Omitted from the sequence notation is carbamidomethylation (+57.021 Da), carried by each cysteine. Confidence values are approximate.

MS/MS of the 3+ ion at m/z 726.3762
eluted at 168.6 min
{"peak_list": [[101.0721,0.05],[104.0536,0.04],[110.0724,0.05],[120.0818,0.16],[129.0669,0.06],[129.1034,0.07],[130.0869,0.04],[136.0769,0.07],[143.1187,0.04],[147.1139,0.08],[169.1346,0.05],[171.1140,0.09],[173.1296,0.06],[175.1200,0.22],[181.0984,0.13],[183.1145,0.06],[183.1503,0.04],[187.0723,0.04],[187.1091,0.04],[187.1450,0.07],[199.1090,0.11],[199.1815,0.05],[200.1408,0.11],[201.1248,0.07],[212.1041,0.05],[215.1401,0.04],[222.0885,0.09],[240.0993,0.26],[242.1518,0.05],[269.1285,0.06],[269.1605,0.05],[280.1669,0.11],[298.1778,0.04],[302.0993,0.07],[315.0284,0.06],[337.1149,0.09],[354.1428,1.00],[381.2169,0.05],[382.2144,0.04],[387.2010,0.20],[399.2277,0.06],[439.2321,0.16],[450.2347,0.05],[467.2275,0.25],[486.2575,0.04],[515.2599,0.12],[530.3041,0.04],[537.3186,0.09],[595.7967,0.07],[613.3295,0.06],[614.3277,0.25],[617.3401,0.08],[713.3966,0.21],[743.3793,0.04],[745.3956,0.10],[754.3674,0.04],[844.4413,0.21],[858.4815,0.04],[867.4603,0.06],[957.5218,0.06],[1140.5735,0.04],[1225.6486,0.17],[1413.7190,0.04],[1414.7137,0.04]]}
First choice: [Gln->pyro-Glu]-QQNLPTVTSPGNLMVVQPDR - almost certain, 99%
Modified residues: cyclisation to pyroglutamate on the N-terminus
Chemical formula: C93H153N27O31S
Protein: Phosphoinositide 3-kinase adapter protein 1 (PIK3AP1, Q6ZUJ8)
Position in protein: 166-185
Stretches of unproven order: Q1-Q2, P5-V7, T8-S9, P10-N12, P18-D19
Identified fragments: y1 (175.12) | y3 (387.20) | y4 (515.26) | y5 (614.33) | y6 (713.40) | y7 (844.44) | y8 (957.52) | y11 (1225.65) | y11 2+ (613.33) | y13 (1413.72) | b2 (240.10) | b3 (354.14) | b4 (467.23) | b2-H2O (222.09) | b3-NH3 (337.11) | a2 (212.10) | a4 (439.23) | internal PT-CO (171.11) | internal TV-CO (173.13) | internal PT-H2O (181.10) | internal TV-H2O (183.11) | internal PT (199.11) | internal TV (201.12) | internal PGN (269.13) | internal PTV-H2O (280.17) | internal PTV (298.18) | internal PTVT (399.23) | internal PTVTS (486.26) | imm. Q (101.07) | imm. M (104.05) | y13 13C (1414.71)

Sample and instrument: Taxon: Homo sapiens. Recorded for this sample: method: Q Exactive, LC-MS/MS. Protease for the digest: trypsin. Ions fragmented via HCD.